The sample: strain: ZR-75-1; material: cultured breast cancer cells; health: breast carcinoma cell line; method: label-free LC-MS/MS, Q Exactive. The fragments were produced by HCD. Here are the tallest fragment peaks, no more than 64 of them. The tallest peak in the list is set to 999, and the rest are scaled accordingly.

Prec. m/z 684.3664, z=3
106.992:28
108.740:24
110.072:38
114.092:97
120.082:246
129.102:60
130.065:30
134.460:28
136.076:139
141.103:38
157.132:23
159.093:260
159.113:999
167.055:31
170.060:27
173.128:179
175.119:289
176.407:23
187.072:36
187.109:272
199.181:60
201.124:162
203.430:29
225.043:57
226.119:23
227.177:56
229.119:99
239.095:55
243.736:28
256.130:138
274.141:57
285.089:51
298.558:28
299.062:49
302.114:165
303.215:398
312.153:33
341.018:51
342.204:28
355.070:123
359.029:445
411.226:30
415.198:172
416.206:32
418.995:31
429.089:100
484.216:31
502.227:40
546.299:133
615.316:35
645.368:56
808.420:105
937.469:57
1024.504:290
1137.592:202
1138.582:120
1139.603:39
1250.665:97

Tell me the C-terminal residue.
The residue is arginine (R).

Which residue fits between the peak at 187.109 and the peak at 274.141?
They sit 87.032 apart, and that matches serine (S) (residue mass 87.032).

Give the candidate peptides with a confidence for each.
{"SVSLWDLLLSEYVGADKR": "confident, 99%"}

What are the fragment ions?
136.076 -> immonium Y | 159.093 -> immonium W | 159.113 -> a2 | 173.128 -> internal SL-CO | 175.119 -> y1 | 187.072 -> internal AD | 187.109 -> b2 | 199.181 -> internal LL-CO | 201.124 -> internal SL | 227.177 -> internal LL | 229.119 -> internal DL | 256.130 -> b3-H2O | 274.141 -> b3 | 302.114 -> internal WD | 303.215 -> y2 | 342.204 -> internal DLL | 415.198 -> internal LWD | 502.227 -> internal SLWD | 546.299 -> y5 | 645.368 -> y6 | 808.420 -> y7 | 937.469 -> y8 | 1024.504 -> y9 | 1137.592 -> y10 | 1250.665 -> y11

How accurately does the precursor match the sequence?
Theoretical m/z = 684.3651, thus error = +1.9 ppm.

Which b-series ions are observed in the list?
b2 and b3.